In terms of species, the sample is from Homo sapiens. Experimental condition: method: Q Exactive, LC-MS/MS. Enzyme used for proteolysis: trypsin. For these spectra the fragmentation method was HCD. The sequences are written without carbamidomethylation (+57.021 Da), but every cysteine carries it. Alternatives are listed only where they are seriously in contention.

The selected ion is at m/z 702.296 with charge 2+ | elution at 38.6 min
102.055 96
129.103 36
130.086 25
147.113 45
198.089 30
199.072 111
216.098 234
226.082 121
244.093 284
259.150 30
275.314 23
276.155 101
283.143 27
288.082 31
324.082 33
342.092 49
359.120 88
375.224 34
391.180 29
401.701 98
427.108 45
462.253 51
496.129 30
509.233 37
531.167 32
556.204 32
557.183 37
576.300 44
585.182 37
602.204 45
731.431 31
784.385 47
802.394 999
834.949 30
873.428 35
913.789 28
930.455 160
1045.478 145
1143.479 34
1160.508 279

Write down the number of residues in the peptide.
Its length is 13 residues.

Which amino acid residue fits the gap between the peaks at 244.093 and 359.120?
That is a gap of 115.027, so it matches aspartate (D) (residue mass 115.027).

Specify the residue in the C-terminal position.
K (lysine).

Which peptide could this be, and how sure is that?
NEDN[Deamidated]GAPENSVEK
Probability correct: 90%

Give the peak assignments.
E immonium = 102.06, y_1-H2O = 129.10, y_1-NH3 = 130.09, y_1 = 147.11, a_2 = 216.10, b_2-H2O = 226.08, b_2 = 244.09, y_2 = 276.16, int. DN[Deamidated]G = 288.08, b_3-NH3 = 342.09, b_3 = 359.12, y_3 = 375.22, y_7(2+) = 401.70, y_4 = 462.25, b_5 = 531.17, y_5 = 576.30, b_6-NH3 = 585.18, b_6 = 602.20, y_7-H2O = 784.39, y_7 = 802.39, y_8 = 873.43, y_9 = 930.46, y_10 = 1045.48, y_11-NH3 = 1143.48, y_11 = 1160.51

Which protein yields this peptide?
La-related protein 4 (LARP4, Q71RC2), residues 651 to 663.

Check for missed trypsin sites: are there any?
None present.

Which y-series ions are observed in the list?
y1, y2, y3, y4, y5, y7, y8, y9, y10 and y11.

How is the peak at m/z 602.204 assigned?
For m/z 602.204, the assignment is b_6: the first 6 residues (NEDNGA), charge 1+.